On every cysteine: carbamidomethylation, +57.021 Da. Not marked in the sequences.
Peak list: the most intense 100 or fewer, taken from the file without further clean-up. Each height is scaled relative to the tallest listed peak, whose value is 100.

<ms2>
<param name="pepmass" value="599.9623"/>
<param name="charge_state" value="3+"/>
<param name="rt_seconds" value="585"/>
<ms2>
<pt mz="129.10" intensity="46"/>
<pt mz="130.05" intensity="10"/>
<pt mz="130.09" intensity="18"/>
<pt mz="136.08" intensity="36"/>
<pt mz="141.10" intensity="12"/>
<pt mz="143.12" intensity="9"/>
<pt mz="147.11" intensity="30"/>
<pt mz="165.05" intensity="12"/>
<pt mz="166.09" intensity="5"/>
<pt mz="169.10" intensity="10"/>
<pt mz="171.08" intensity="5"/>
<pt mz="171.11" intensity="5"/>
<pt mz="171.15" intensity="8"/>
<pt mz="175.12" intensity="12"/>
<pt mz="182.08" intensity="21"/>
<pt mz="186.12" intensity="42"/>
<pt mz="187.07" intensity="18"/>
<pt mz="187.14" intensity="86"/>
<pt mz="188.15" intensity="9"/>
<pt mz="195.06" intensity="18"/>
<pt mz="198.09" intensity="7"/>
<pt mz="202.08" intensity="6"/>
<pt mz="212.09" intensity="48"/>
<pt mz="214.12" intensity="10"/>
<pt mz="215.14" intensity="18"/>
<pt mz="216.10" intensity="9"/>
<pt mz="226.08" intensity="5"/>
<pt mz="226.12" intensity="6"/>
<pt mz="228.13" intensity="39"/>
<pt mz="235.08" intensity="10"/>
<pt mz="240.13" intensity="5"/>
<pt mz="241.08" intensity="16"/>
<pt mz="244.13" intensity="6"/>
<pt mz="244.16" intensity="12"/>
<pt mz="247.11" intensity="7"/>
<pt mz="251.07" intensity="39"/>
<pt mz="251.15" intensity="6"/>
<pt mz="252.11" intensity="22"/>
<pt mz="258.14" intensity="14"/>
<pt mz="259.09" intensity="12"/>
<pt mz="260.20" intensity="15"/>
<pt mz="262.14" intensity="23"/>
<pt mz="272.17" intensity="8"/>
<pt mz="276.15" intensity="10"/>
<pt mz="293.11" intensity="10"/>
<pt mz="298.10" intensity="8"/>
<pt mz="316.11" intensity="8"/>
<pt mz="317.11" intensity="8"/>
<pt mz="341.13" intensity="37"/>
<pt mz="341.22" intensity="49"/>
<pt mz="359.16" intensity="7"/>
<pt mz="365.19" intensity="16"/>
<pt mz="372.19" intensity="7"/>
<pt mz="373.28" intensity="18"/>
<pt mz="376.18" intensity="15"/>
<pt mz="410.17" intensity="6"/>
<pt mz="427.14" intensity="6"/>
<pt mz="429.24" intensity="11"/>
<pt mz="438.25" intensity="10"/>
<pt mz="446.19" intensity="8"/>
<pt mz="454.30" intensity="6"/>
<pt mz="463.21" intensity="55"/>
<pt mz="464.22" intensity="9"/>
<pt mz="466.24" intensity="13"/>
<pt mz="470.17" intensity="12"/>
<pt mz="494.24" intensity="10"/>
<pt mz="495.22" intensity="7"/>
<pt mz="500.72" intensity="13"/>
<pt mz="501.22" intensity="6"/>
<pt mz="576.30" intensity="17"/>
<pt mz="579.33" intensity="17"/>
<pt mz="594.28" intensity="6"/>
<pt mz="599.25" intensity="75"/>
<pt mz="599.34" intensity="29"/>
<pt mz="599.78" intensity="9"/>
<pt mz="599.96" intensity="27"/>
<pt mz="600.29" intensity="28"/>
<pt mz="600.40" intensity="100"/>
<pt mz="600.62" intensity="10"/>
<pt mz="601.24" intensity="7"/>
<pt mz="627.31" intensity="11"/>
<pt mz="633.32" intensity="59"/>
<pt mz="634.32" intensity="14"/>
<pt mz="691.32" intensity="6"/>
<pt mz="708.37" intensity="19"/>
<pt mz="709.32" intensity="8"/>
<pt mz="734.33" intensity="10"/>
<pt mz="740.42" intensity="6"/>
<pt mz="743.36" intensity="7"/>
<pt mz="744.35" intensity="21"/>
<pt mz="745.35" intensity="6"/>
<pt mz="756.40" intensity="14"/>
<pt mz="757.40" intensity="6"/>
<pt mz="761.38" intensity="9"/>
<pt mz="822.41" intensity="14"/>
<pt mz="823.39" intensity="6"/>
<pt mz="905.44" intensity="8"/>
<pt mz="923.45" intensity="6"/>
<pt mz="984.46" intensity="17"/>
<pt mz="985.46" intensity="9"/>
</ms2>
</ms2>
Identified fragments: 129.10 = y1-H2O+, 130.09 = y1-NH3+, 147.11 = y1+, 187.14 = a2+, 188.15 = a2+ M+1, 215.14 = b2+, 240.13 = internal GLS-H2O, 244.13 = y2-H2O+, 258.14 = internal GLS, 262.14 = y2+, 317.11 = internal SND, 359.16 = y3-NH3+, 365.19 = internal INH, 372.19 = y7-H2O++, 376.18 = y3+, 438.25 = a4+, 446.19 = y4-NH3+, 463.21 = y4+, 464.22 = y4+ M+1, 466.24 = b4+, 494.24 = internal NHLE, 576.30 = y5+, 579.33 = b5+, 594.28 = p-NH3+++, 599.96 = p+++, 633.32 = y6+, 634.32 = y6+ M+1, 708.37 = b6+, 743.36 = y7-H2O+, 744.35 = y7-NH3+, 745.35 = y7-NH3+ M+1, 761.38 = y7+, 822.41 = b7+, 905.44 = b8-H2O+, 923.45 = b8+
Matches:
1. TINHLENTNQGLSNDK - 0.99
Modifications: none
Backbone bonds with an ion: 13 of 15
Order not fixed by the main ion series: T1-I2, N3-H4

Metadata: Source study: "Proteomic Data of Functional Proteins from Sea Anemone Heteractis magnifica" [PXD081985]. Recorded for this sample: organism: Heteractis magnifica; material: tentacle tissue. Proteins were cut into peptides with trypsin. For these measurements the instrument was Q Exactive and fragmentation was done by HCD.